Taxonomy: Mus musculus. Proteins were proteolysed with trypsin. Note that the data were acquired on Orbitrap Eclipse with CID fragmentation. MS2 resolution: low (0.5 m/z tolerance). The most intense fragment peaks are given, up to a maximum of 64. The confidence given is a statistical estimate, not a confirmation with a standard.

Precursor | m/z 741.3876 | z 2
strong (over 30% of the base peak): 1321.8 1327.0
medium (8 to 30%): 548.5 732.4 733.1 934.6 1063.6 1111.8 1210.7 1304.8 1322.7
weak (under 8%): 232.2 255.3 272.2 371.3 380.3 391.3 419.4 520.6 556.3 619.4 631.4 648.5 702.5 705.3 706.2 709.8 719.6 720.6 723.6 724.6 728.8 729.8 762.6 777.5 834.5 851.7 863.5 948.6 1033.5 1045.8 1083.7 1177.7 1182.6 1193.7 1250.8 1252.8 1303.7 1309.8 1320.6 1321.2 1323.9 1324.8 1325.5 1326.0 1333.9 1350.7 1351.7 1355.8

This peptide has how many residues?
It has 11 residues.

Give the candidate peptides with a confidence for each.
[+304.2071]-NEATGGNYVPR, secure, 99%

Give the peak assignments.
255.3,y2-NH3
272.2,y2
419.4,b1
548.5,b2
619.4,b3
720.6,b4
732.4,precursor-H2O 2+
762.6,y7
777.5,b5
834.5,b6
863.5,y8
934.6,y9
948.6,b7
1063.6,y10
1111.8,b8
1210.7,b9